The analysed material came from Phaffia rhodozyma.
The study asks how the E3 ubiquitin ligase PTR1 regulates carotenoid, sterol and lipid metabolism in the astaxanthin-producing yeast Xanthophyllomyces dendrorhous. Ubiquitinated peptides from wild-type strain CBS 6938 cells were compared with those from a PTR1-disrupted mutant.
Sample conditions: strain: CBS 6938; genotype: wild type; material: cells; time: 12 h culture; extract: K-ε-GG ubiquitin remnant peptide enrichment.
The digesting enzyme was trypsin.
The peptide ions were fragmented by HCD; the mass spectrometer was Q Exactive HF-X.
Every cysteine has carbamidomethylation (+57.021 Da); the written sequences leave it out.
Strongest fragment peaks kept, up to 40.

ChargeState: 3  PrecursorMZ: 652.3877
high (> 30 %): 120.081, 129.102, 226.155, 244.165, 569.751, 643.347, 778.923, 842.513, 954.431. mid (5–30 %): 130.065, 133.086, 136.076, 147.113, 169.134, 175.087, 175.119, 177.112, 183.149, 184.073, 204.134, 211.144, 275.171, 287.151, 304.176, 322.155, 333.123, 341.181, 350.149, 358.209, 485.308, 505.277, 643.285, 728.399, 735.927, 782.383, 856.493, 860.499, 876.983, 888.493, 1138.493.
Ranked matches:
1. FRPLSLSSPKPLFPIAGK [0.90]
Calculated mass: 1954.1404 Da
Share of listed intensity explained: 35%
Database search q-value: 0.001
Protein match: mannose-1-phosphate guanylyltransferase (A0A0F7SLT4)
Protein's organism: Phaffia rhodozyma
Observed mass: 1954.141 Da
What each peak is: immonium F 120.081 | y1-H2O 129.102 | y8 842.513 | b8 888.493 | y2 204.134 | y3 275.171 | y5 485.308 | y1 147.113 | b13++ 735.927 | a8 860.499 | b2 304.176 | b2-NH3 287.151